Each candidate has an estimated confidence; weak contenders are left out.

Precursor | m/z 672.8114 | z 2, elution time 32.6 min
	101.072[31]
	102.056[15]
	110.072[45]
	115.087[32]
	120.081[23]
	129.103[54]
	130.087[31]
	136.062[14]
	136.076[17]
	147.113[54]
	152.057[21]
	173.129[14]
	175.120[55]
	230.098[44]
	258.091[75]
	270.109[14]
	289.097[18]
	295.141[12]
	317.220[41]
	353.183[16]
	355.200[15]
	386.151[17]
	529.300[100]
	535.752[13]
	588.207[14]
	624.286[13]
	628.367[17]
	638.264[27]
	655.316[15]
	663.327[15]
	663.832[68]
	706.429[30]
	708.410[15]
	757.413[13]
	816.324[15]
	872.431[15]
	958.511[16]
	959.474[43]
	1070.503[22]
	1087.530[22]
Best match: PC(cam)QSDEVPDGIK, high
Mods: carbamidomethylation on C2
Bond coverage: 9 of 11
From protein: ERO1-like protein alpha (ERO1A, Q96HE7)
Order not shown by the fragments: P8-D9, G10-I11
Fragment matches: 101.072 (imm. Q), 102.056 (imm. E), 129.103 (y1-H2O+), 130.087 (y1-NH3+), 147.113 (y1+), 230.098 (a2+), 258.091 (b2+), 270.109 (int PDG), 289.097 (int C(cam)Q), 317.220 (y3+), 386.151 (b3+), 529.300 (y5+), 535.752 (y10-NH3++), 588.207 (b5+), 624.286 (y11++), 628.367 (y6+), 757.413 (y7+), 816.324 (b7+), 872.431 (y8+), 959.474 (y9+), 1070.503 (y10-NH3+), 1087.530 (y10+)

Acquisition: Sample species: Homo sapiens. The study maps proteins released by human myeloid cells undergoing TNF-induced apoptosis or necroptosis using label-free proteomics in time-course experiments. These runs are total proteomes of cells treated with vehicle, a caspase inhibitor, or TNF plus a SMAC mimetic for 1 to 7 hours. Digestion protease: trypsin. Ion dissociation was performed by HCD.